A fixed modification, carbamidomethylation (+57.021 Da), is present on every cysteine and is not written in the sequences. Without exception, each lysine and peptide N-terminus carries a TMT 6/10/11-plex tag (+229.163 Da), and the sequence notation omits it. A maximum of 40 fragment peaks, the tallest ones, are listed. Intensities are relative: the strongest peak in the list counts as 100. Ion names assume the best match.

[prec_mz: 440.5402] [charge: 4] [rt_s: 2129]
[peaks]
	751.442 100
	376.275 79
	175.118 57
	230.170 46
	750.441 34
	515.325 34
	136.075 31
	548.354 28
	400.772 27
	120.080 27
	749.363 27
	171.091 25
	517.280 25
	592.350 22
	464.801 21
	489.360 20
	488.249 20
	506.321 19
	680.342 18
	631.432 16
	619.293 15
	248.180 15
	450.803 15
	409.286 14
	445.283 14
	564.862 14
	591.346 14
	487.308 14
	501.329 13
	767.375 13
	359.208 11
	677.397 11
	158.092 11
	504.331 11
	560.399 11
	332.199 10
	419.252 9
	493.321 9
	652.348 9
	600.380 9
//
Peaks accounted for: 376.275 -> y1+, 489.360 -> y2+, 560.399 -> y3+, 631.432 -> y4+, 400.772 -> b3++, 464.801 -> b4++, 515.325 -> b5++, 564.862 -> b6++, 600.380 -> b7++, 506.321 -> b5-H2O++, 230.170 -> whole tag
Match: KVNQTVAALK
Estimated probability: 0.99
Alternatives: n/a
Modifications: only the fixed ones
Elemental formula: C71[13C]12H146N17[15N]3O20
Monoisotopic mass: 1758.1336 Da
Error: -1.1 ppm
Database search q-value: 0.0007
Protein match: Ribonuclease H2 subunit B (RNASEH2B, Q5TBB1)
Position in protein: 170-179

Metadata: The sample was prepared from Homo sapiens. Conditions of this sample: strain: SaOS-2; material: osteosarcoma cells; tmt mix: MST4 overexpression and empty vector control, three replicates each. The proteins were cleaved with trypsin. Instrument: Orbitrap Fusion, HCD.